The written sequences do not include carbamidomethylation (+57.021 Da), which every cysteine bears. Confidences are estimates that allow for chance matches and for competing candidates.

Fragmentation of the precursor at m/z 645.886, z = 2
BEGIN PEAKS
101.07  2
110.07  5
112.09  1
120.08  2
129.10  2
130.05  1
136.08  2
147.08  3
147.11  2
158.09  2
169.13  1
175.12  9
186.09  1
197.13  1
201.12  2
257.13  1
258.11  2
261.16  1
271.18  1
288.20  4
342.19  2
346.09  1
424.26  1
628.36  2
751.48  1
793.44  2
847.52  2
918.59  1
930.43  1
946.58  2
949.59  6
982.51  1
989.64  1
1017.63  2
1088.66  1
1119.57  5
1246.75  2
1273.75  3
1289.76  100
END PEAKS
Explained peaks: y1 +R (175.12), y2 +L (288.20), y7 (751.48), y9 +PT (949.59), b2 +NA (186.09), b3 +R (342.19), b8 (793.44), y2-17 (271.18), y10-17 (1088.66), a2 (158.09), immonium R-17 (112.09)
ID: NARPTPGVPILR [almost certain]
Modifications: none
Formula: C57H99N19O15
Monoisotopic mass: 1289.7568 Da
Matched intensity: 17%
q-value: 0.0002
Protein's organism: Streptomyces rimosus
Measured neutral mass: 1289.757 Da
Residues the ladder does not order: N1-A2, P4-T5, P6-V8, P9-I10

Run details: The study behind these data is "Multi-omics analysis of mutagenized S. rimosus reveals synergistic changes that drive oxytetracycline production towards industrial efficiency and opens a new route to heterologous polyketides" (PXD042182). Sample origin: Streptomyces rimosus subsp. rimosus. The sample: material: cells. Enzyme used for proteolysis: trypsin. Data acquired on Q Exactive HF. Charge deconvolution was applied to those fragments whose charge was readable.